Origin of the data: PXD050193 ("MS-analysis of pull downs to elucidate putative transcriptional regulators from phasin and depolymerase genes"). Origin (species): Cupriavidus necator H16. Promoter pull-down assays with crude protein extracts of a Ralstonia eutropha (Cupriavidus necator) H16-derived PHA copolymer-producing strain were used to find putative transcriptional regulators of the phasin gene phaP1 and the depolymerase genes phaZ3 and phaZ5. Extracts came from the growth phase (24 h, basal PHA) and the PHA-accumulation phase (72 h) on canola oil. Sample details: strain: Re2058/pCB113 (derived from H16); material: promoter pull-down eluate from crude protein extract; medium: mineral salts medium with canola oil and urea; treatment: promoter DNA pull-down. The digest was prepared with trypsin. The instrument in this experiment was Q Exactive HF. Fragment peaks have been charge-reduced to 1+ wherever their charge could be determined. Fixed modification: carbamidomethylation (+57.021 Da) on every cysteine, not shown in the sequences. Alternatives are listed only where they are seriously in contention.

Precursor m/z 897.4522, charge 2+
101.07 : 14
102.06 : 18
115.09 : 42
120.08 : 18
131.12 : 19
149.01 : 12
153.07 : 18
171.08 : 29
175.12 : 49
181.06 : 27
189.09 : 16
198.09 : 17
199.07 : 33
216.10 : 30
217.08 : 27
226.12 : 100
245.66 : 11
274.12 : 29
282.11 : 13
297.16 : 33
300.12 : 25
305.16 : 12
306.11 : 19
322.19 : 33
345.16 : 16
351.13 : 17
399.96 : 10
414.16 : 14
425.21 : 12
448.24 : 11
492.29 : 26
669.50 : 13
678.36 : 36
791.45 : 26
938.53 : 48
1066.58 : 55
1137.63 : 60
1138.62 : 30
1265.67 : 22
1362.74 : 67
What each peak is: 226.12 -> internal PQ, 1362.74 -> y11+, 1137.63 -> y9+, 1066.58 -> y8+, 175.12 -> y1+, 938.53 -> y7+, 678.36 -> y5+, 322.19 -> y2+, 297.16 -> internal PQA, 199.07 -> b2-H2O+, 216.10 -> internal TN, 217.08 -> b2+, 791.45 -> y6+, 492.29 -> y4+, 300.12 -> b3-H2O+, 1265.67 -> y10+, 102.06 -> a1+, 120.08 -> F immonium, 198.09 -> internal TN-H2O, 189.09 -> a2+, 414.16 -> b4-H2O+, 101.07 -> Q immonium, 425.21 -> internal PQAQ, 305.16 -> y2-NH3+
Leading candidate: ESTNPQAQFLWAVFR
Conf.: 99%
Modifications: none | Precursor error: +0.1 ppm | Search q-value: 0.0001 | Protein: 3-hydroxyacyl-CoA dehydrogenase/enoyl-CoA hydratase family protein (H16_A0461, Q0KEG0) | Measured neutral mass: 1792.890 Da | Residues whose order the peaks leave open: E1-S2, T3-N4, A12-V13